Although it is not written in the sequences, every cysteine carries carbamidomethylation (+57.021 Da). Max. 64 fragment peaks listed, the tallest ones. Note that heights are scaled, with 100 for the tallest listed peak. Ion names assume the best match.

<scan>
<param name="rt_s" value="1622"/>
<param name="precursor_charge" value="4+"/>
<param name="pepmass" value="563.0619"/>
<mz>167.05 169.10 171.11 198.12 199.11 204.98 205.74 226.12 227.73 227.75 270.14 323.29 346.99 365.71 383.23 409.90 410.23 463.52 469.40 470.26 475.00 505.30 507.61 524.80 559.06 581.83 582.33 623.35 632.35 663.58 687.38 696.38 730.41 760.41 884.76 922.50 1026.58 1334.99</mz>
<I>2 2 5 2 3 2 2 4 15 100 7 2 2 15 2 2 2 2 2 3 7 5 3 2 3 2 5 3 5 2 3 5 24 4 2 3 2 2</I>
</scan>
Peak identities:
505.30 y5
730.41 y7
365.71 y7^2
199.11 b2
270.14 b3
383.23 b4
470.26 b5
581.83 b11^2
632.35 b12^2
696.38 b13^2
760.41 b14^2
623.35 b12-H2O^2
687.38 b13-H2O^2
171.11 a2
Peptide candidates:
1) TPALSPQRPLTTQQPQSGTLK - 0.90
Elemental formula: C97H165N29O32 | Backbone bonds with an ion: 9 of 20

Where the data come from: Peptides were generated by digestion with trypsin. The peptide ions were fragmented by HCD.